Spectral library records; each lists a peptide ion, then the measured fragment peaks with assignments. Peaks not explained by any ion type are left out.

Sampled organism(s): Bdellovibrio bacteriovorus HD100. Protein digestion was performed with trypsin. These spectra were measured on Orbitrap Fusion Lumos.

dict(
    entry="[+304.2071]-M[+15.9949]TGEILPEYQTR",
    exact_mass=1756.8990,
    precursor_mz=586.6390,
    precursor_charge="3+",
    mz_array=[965.525, 906.465, 901.530, 852.442, 824.451, 793.381, 788.446, 776.359, 739.359, 711.366, 696.329, 675.363, 610.318, 567.287, 553.296, 518.222, 452.249, 397.193, 305.214, 227.102, 199.107],
    intensity_array=[4, 11, 4, 28, 4, 100, 10, 4, 62, 7, 13, 17, 9, 21, 7, 4, 12, 16, 9, 10, 5],
    ion=["b6", "y7", "b6-CH4SO", "b5", "a5", "y6", "b5-CH4SO", "y6-NH3", "b4", "a4", "y5", "b4-CH4SO", "b3", "y4", "b2", "int. PEYQ", "b1", "y6^2+", "tag ion", "int. PE", "int. PE-CO"]
)
Match confidence: 0.99

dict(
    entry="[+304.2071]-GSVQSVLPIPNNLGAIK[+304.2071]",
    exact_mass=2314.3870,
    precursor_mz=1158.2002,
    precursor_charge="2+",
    mz_array=[1453.913, 1340.823, 1185.711, 1130.684, 1072.620, 975.579, 862.493, 844.484, 834.500, 805.547, 763.422, 745.407, 692.463, 676.393, 635.439, 564.404, 548.336, 520.342, 451.319, 449.269, 439.229, 326.146],
    intensity_array=[10, 29, 23, 82, 10, 100, 60, 19, 18, 14, 44, 11, 34, 32, 11, 20, 20, 7, 53, 15, 8, 6],
    ion=["y11", "y10", "b9", "y8", "b8", "b7", "b6", "b6-H2O", "a6", "y5", "b5", "b5-H2O", "y4", "b4", "y3", "y2", "b3", "a3", "y1", "b2", "int. IPNN", "int. PNN"]
)
Match confidence: 0.99

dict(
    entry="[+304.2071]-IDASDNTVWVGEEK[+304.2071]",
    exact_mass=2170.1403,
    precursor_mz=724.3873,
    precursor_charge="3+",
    mz_array=[1021.516, 920.464, 865.497, 806.422, 766.425, 709.396, 604.361, 580.359, 451.319, 418.298, 305.214],
    intensity_array=[39, 21, 35, 42, 100, 22, 31, 25, 92, 29, 32],
    ion=["b7", "b6", "y5", "b5", "y4", "y3", "b3", "y2", "y1", "b1", "tag ion"]
)
Match confidence: 0.99

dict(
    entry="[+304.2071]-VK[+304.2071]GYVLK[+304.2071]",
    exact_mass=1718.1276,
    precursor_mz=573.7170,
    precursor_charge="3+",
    mz_array=[1268.819, 883.557, 663.473, 658.434, 634.915, 578.373, 564.407, 528.840, 451.320, 418.797, 404.284, 376.291, 305.214],
    intensity_array=[15, 62, 37, 52, 33, 66, 66, 85, 100, 17, 59, 27, 41],
    ion=["b6", "y5", "y3", "y6^2+", "b6^2+", "b5^2+", "y2", "b4^2+", "y1", "b2^2+", "b1", "a1", "tag ion"]
)
Match confidence: 0.99

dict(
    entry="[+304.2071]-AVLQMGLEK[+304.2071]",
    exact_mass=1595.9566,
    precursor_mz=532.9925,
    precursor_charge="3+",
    mz_array=[904.520, 887.497, 881.508, 847.503, 750.466, 716.461, 693.444, 688.468, 588.403, 580.361, 562.351, 560.409, 475.319, 451.319, 447.324, 376.251, 348.256, 305.214, 281.679],
    intensity_array=[21, 4, 9, 5, 27, 76, 12, 6, 76, 65, 13, 4, 100, 58, 7, 28, 4, 8, 9],
    ion=["b6", "b6-NH3", "y5", "b5", "y4", "b4", "y3", "a4", "b3", "y2", "y2-H2O", "a3", "b2", "y1", "a2", "b1", "a1", "tag ion", "y2-H2O^2+"]
)
Match confidence: 0.99

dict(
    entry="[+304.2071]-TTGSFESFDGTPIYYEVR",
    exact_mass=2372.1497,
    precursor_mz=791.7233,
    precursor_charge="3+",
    mz_array=[1212.588, 1195.575, 1194.578, 1097.561, 1079.557, 1014.506, 996.495, 939.491, 927.474, 842.440, 798.431, 780.422, 770.438, 729.352, 651.362, 633.349, 566.292, 564.328, 507.309, 470.249, 406.262, 277.118, 274.186, 211.144, 175.118, 120.080],
    intensity_array=[24, 10, 8, 34, 9, 28, 26, 100, 42, 11, 44, 14, 18, 34, 77, 37, 20, 20, 14, 15, 17, 12, 23, 12, 9, 69],
    ion=["y10", "y10-H2O isotope", "y10-H2O", "y9", "y9-H2O", "b7", "b7-H2O", "y7", "b6", "y6", "b5", "b5-H2O", "a5", "y5", "b4", "b4-H2O", "y4", "b3", "b2", "y7^2+", "b1", "int. FE", "y2", "int. PI", "y1", "Imm-F"]
)
Match confidence: 0.99